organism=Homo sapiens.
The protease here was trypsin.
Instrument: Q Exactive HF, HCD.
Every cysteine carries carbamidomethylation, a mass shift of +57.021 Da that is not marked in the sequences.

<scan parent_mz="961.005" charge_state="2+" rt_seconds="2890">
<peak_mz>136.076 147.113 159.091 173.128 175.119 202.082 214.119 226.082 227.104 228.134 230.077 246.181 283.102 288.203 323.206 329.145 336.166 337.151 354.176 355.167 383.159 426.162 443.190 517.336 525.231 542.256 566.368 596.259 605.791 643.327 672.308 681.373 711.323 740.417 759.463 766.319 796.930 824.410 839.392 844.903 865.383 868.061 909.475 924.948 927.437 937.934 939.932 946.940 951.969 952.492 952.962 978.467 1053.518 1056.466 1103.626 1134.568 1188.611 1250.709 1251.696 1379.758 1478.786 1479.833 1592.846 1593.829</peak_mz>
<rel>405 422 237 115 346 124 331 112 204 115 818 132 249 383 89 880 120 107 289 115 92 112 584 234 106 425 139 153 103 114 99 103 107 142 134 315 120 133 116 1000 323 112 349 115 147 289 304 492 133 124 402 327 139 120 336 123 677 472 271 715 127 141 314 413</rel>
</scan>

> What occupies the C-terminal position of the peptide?
K = lysine.

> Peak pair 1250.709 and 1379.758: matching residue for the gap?
Delta = 129.049; match: glutamate (E) (residue mass 129.043).

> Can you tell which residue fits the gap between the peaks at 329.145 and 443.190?
They sit 114.045 apart, and that matches asparagine (N) (residue mass 114.043).

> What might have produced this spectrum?
#1 NDVNVEFSEKELSALVK - 0.99

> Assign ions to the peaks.
147.113 (y1); 202.082 (a2); 230.077 (b2); 246.181 (y2); 329.145 (b3); 426.162 (b4-NH3); 443.190 (b4); 517.336 (y5); 525.231 (b5-NH3); 542.256 (b5); 681.373 (y12-H2O++); 759.463 (y7); 796.930 (y14++); 952.492 (precursor-NH3++); 1103.626 (y10); 1250.709 (y11); 1379.758 (y12); 1592.846 (y14)

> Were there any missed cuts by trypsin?
Missed cleavages: 1; C-terminal to K10.

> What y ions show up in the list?
y1, y2, y5, y7, y10, y11, y12 and y14.